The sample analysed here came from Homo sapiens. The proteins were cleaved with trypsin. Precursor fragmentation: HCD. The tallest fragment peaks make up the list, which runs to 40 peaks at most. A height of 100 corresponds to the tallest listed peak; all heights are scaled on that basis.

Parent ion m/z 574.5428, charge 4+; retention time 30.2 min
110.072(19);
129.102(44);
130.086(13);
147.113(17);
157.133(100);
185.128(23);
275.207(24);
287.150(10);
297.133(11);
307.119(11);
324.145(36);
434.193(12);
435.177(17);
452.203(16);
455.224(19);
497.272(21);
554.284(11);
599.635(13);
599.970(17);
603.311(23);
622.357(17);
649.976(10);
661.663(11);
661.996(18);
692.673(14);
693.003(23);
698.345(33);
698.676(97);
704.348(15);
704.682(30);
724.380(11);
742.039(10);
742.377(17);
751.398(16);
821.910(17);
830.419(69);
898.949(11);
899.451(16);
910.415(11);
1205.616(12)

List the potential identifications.
ALQWHPDKNPDNKEFAEKK, probability 99%

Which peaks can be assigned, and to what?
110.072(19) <immonium H>;
129.102(44) <y1-H2O>;
130.086(13) <y1-NH3>;
147.113(17) <y1>;
157.133(100) <a2>;
185.128(23) <b2>;
275.207(24) <y2>;
287.150(10) <?>;
297.133(11) <?>;
307.119(11) <?>;
324.145(36) <WH internal>;
434.193(12) <?>;
435.177(17) <?>;
452.203(16) <QWH internal>;
455.224(19) <PDKN internal>;
497.272(21) <y8++>;
554.284(11) <?>;
599.635(13) <y15+++>;
599.970(17) <y15+++ iso1>;
603.311(23) <y10++>;
622.357(17) <y5>;
649.976(10) <?>;
661.663(11) <y16+++>;
661.996(18) <y16+++ iso1>;
692.673(14) <?>;
693.003(23) <?>;
698.345(33) <?>;
698.676(97) <?>;
704.348(15) <y17+++>;
704.682(30) <y17+++ iso1>;
724.380(11) <y12++>;
742.039(10) <y18+++>;
742.377(17) <y18+++ iso1>;
751.398(16) <y6>;
821.910(17) <y14-NH3++>;
830.419(69) <y14++>;
898.949(11) <y15++>;
899.451(16) <y15++ iso1>;
910.415(11) <?>;
1205.616(12) <y10>

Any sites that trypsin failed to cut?
The chain stayed uncut after K8, K13 and K18, which makes 3.